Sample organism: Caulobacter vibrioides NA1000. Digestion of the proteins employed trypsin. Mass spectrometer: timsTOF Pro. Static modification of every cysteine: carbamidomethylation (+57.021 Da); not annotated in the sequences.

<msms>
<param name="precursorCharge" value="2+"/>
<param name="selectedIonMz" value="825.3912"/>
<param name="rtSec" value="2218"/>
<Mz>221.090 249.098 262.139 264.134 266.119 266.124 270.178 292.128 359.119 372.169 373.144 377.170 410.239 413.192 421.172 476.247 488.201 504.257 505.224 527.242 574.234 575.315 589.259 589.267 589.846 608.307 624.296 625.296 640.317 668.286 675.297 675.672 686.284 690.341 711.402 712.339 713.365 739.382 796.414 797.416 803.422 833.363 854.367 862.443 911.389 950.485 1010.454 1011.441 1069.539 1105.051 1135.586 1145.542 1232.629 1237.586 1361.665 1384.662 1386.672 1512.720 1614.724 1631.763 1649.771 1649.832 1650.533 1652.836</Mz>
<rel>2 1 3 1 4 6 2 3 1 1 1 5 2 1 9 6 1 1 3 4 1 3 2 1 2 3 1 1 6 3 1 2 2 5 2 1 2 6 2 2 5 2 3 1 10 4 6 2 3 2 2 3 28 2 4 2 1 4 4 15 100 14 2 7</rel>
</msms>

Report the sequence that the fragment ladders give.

Precursor m/z 825.3912 at 2+ works out to 1648.768 Da neutral mass.

y ladder as read from the C-terminus, with water plus a proton (19.018) as the base:
y2 262.139: +243.121 = perhaps D + K, or R + S (order unknown)
y3 377.170: +115.031 = D
y4 505.224: +128.054 = Q
y5 668.286: +163.062 = Y
y6 854.367: +186.081 = W
y7 911.389: +57.022 = G
y8 1010.454: +99.065 = V
y10 1237.586: +227.132 = perhaps A + R, or L/I + N, or Q + V (order unknown)
y11 1384.662: +147.076 = F
y12 1512.720: +128.058 = Q
Delta (MH+ - last y): 137.06 = H

Beginning at a proton (1.007), read the b ions from the N-terminus:
b2 266.124: +265.117 = perhaps H + Q (order unknown)
b3 413.192: +147.068 = F
b4 527.242: +114.050 = N
b5 640.317: +113.075 = L/I
b6 739.382: +99.065 = V
b7 796.414: +57.032 = G
b9 1145.542: +349.128 = perhaps W + Y (order unknown)

Reading, N- to C-terminus: HQFNLVGWYQD[243.121 Da] (unresolved stretches are given as masses). Mass does not tell L from I, so L stands for either.

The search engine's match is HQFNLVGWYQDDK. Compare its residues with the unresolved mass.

DK accounts for the 243.121 gap (calc. 243.122).
The whole peptide comes to 1648.763 Da, against 1648.768 measured.

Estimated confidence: near certain
Peak labels: 262.139 y2, 377.170 y3, 505.224 y4, 668.286 y5, 854.367 y6, 911.389 y7, 1010.454 y8, 1237.586 y10, 1384.662 y11, 1512.720 y12, 266.124 b2, 413.192 b3, 527.242 b4, 640.317 b5, 739.382 b6, 796.414 b7, 1145.542 b9, 488.201 y4-NH3, 249.098 b2-NH3, 1649.771 prec, 359.119 QDD internal